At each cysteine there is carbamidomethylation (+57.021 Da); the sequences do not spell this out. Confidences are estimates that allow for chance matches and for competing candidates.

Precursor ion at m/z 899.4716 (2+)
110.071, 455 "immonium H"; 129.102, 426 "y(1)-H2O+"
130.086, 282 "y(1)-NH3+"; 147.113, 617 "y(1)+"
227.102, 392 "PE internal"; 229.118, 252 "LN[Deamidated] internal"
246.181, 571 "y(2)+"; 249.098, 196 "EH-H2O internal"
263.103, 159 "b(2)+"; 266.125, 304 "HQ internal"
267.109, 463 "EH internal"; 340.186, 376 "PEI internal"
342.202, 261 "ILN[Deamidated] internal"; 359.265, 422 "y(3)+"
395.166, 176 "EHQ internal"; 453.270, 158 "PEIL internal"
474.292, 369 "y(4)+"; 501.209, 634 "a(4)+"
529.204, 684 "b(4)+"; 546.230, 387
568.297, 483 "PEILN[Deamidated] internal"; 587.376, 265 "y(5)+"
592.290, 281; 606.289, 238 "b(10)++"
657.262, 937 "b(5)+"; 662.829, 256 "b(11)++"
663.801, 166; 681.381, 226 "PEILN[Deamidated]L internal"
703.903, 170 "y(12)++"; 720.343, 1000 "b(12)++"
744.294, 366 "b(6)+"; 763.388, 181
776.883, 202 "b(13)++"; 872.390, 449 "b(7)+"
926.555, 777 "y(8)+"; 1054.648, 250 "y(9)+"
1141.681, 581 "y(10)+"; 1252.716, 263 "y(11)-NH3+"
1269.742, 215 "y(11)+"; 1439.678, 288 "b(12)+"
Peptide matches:
1) FDEHQSKPEILN[Deamidated]LVK | very strong
Formula: C81H128N20O26; Calculated mass: 1796.9309 Da; Protein: Collagen alpha-3(VI) chain (COL6A3, P12111); Organism: Homo sapiens; Observed mass: 1796.929 Da; Order taken from the database: F1-D2, P8-I10

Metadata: The specimen is from Homo sapiens. Digestion enzyme: trypsin. Peptides were fragmented with HCD.